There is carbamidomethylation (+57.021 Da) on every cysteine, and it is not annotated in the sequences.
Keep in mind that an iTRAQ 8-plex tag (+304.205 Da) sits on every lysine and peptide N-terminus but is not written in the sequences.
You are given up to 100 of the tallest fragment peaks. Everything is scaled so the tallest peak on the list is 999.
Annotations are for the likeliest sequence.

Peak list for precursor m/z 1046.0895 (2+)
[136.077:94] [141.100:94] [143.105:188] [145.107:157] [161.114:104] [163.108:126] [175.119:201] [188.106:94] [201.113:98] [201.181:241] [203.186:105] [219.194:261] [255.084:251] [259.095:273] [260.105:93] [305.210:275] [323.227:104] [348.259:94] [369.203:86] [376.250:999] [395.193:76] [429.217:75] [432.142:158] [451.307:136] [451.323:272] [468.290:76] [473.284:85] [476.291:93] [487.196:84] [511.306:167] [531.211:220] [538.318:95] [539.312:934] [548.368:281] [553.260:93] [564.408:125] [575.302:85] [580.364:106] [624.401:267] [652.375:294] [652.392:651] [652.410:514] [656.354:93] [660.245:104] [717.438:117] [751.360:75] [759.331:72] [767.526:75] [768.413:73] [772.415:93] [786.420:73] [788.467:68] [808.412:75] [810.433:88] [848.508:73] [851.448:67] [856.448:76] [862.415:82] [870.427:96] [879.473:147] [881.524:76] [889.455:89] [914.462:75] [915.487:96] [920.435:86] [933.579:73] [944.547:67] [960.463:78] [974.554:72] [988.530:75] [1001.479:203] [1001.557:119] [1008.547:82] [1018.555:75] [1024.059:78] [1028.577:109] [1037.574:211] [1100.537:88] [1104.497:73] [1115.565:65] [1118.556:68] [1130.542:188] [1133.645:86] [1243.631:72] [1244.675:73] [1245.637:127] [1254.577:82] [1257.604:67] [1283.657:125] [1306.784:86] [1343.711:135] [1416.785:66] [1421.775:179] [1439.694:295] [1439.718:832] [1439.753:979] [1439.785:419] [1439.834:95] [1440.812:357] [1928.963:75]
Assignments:
  136.077 Imm-Y
  175.119 y1
  305.210 whole tag
  348.259 a1
  376.250 b1
  476.291 y4
  539.312 b2
  624.401 a3
  652.392 b3
  768.413 y14-NH3++
  848.508 b5
  914.462 y8
  1037.574 prec-NH3++
  1130.542 y10
  1243.631 y11
  1439.753 y13
Match: AYLPVIESFGFSSTLR
Est. probability: 99%
Elemental formula: C91[13C]7H151N22[15N]O27
Intensity explained: 32%
Observed mass: 2090.164 Da
Order taken from the database: P4-V5, E7-S8, F9-S12, S13-L15

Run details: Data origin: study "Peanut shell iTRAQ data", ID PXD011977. The sample derives from Arachis hypogaea. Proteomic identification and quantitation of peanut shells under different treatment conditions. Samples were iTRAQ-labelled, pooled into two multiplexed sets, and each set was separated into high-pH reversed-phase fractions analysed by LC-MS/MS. The protease here was trypsin. Mass spectrometer used: TripleTOF 5600.